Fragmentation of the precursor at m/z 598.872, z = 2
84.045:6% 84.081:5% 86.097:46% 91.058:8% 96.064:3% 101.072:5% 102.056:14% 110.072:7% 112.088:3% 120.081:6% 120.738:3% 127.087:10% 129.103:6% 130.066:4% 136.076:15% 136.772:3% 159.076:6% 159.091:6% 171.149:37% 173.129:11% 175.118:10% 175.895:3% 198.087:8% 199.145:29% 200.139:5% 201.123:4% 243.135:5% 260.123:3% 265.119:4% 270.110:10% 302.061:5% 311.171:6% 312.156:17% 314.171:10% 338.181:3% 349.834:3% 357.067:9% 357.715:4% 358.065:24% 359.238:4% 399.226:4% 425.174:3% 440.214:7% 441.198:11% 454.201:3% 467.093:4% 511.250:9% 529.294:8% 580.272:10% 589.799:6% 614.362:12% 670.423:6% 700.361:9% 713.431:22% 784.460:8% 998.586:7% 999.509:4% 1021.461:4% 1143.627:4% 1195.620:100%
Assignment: VVLTAPGK[+43.0058]GALK
Posterior probability: 25%
Also possible: none in contention
Peak labels: 86.10 is immonium L/I | 171.15 is a2+ | 199.15 is b2+ | 713.43 is y7+ | 784.46 is y8+ | 998.59 is y10+ | 129.10 is y1-H2O+ | 84.08 is immonium K-NH3

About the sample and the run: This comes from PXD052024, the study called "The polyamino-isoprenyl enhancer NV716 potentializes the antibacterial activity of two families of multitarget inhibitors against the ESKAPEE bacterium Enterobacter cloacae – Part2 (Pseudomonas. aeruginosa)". The sample under study is from Pseudomonas aeruginosa BWHPSA046. Sample conditions: strain: PAO1; material: total cell lysate; extract: streptavidin enrichment of desthiobiotin-clicked proteins. The digesting enzyme was trypsin. Measured on Q Exactive Plus. Fragments with a clear isotope pattern were recalculated as singly charged ions.